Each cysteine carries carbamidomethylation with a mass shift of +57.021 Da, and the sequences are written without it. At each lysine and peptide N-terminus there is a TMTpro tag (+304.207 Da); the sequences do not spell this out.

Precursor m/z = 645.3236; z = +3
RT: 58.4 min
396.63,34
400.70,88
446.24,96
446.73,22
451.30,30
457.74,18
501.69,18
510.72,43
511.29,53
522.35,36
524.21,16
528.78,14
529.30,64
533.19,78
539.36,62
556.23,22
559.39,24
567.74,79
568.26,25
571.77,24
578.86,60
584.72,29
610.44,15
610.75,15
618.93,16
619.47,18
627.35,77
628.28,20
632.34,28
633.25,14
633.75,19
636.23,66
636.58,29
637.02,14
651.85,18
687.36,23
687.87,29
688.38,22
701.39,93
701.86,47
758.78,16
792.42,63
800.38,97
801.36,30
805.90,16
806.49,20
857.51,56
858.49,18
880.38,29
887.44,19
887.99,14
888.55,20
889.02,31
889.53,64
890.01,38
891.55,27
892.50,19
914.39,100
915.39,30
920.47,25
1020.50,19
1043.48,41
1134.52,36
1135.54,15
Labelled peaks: y4 (533.19) | y5 (632.34) | y7 (800.38) | y7 2+ (400.70) | y8 (857.51) | y9 (914.39) | y9 2+ (457.74) | y10 (1043.48) | y10 2+ (522.35) | y11 2+ (571.77) | b5 (792.42) | b6 (891.55) | b7 (1020.50) | b8 2+ (539.36) | b9 (1134.52) | b9 2+ (567.74) | b11 2+ (651.85) | b12 2+ (701.39) | b15 2+ (880.38) | y5 iso1 (633.25) | y7 iso1 (801.36) | y8 iso1 (858.49) | b6 iso1 (892.50) | y9 iso1 (915.39) | b9 iso1 (1135.54)
Shortlist:
  GPEFGVEGGPAVNDER, 90%
Molecular formula: C77[13C]7H129N21[15N]2O29
Calculated mass: 1932.9502 Da
Precursor mass error: -0.6 ppm
Matched intensity: 48%
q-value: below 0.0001
Protein match: Alanine--tRNA ligase (alaS, A0A291Q3J4)
Position in protein: 179-194
Taxon: Streptomyces formicae
Neutral mass: 1932.949 Da

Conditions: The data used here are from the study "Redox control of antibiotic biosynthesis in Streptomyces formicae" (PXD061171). Material from Streptomyces formicae was analysed. Experimental condition: material: whole-cell biomass; medium: SFM agar; time: 5 days growth. Enzyme used for proteolysis: trypsin. Mass spectrometer Orbitrap Eclipse, fragmentation CID. Fragments were measured at unit resolution, so match them within 0.5 m/z.